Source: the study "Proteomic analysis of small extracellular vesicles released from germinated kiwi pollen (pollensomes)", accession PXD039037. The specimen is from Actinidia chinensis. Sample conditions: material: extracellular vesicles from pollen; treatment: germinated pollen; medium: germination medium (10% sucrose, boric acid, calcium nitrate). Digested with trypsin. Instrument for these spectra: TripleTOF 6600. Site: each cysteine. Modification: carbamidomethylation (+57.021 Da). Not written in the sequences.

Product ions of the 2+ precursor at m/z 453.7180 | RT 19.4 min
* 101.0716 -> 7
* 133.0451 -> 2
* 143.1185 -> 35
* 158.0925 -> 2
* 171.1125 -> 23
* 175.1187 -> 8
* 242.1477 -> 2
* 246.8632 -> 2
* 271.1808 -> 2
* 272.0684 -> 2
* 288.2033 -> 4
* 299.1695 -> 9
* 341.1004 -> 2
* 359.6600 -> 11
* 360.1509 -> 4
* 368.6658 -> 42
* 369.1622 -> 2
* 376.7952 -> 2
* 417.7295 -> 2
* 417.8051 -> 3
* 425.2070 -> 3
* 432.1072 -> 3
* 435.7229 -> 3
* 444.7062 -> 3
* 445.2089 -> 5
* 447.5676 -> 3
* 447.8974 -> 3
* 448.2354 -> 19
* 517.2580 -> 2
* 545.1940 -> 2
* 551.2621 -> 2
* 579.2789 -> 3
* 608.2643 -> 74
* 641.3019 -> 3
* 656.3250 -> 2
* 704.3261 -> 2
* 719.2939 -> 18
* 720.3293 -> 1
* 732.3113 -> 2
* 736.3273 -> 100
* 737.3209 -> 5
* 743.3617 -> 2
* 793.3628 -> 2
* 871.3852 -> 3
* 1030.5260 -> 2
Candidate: GLQCCIR - 0.99
PTMs: only the fixed ones
Elemental formula: C35H63N13O11S2
Theoretical neutral mass: 905.4211 Da
Matched intensity: 85%
Bond coverage: 6 of 6
Observed mass: 905.421 Da
Order not fixed by the main ion series: none
Assigned peaks:
  101.07 Imm-Q
  143.12 a2
  158.09 y1-NH3
  171.11 b2
  175.12 y1
  242.15 LQ internal
  271.18 a3
  288.20 y2
  299.17 b3
  360.15 y5-NH3²⁺
  368.67 y5²⁺
  425.21 y6²⁺
  444.71 precursor-H2O²⁺
  445.21 precursor-NH3²⁺
  448.24 y3
  608.26 y4
  704.33 a6
  719.29 y5-NH3
  732.31 b6
  736.33 y5